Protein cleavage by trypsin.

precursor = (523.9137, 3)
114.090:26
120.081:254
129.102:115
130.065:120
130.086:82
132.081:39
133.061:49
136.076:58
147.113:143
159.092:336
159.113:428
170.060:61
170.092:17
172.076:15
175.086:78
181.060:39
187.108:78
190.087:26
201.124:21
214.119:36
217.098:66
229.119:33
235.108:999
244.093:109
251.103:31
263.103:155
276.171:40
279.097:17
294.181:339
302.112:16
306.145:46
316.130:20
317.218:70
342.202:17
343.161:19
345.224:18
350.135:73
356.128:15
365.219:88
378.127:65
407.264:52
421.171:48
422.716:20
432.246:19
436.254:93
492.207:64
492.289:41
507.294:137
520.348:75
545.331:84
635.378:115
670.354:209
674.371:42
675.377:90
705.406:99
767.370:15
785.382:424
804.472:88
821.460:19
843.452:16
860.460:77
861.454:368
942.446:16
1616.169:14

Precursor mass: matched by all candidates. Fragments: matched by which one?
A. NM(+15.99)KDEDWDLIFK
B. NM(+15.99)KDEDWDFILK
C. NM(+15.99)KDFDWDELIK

Answer: A
Number of matched b and y ions: 6 for A, 4 for B and 1 for C.

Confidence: almost certain, 99%
What each peak is:
imm. F 120.081
y1-H2O 129.102
y1-NH3 130.086
y1 147.113
imm. W 159.092
y2-H2O 276.171
y2 294.181
internal-DLI 342.202
y3 407.264
y4 520.348
y5 635.378
y6 821.460
Probably mixed in: DFDYAAAFK/2 at m/z 524.24, with b2 263.103, y3 365.219, b3 378.127, y4 436.254, y5 507.294, y6 670.354, y7 785.382